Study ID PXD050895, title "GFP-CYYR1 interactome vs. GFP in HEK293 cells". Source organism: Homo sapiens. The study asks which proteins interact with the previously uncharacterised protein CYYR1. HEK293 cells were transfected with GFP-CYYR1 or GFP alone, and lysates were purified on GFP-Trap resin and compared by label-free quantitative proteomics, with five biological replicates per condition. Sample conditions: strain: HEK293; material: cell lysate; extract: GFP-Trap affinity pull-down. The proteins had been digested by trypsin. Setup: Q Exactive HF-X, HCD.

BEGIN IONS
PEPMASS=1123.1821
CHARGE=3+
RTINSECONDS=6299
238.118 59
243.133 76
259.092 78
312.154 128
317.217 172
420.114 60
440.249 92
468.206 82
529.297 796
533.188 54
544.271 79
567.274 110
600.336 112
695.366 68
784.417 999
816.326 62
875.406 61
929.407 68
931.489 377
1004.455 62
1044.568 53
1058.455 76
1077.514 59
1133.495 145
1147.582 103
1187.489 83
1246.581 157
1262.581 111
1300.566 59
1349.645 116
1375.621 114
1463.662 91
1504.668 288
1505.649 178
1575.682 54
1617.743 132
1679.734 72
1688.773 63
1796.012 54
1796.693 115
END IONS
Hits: {"IGFPETTEEELEEIASENSDCIFPSAPDVKA": 0.99}
Formula: C146H223N33O56S
Calculated mass: 3366.5337 Da
Mass error: -2.7 ppm
Share of listed intensity explained: 82%
Bonds covered: 18 of 30
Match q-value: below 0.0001
Species: Homo sapiens
Precursor neutral mass: 3366.524 Da
Fragment assignments: 784.417 is y8; 529.297 is y5; 931.489 is y9; 1504.668 is b13; 317.217 is y3; 1246.581 is b11; 1133.495 is b10; 1617.743 is b14; 312.154 is PDV internal; 1349.645 is y13; 1375.621 is b12; 600.336 is y6; 567.274 is PSAPDV internal; 1147.582 is y11; 440.249 is PDVK internal; 1463.662 is y14; 468.206 is PSAPD internal; 544.271 is b5; 259.092 is EE internal; 243.133 is EL internal; 1679.734 is y16; 1688.773 is b15; 1004.455 is b9; 875.406 is b8; 420.114 is NSDC internal; 1575.682 is y15-NH3; 1044.568 is y10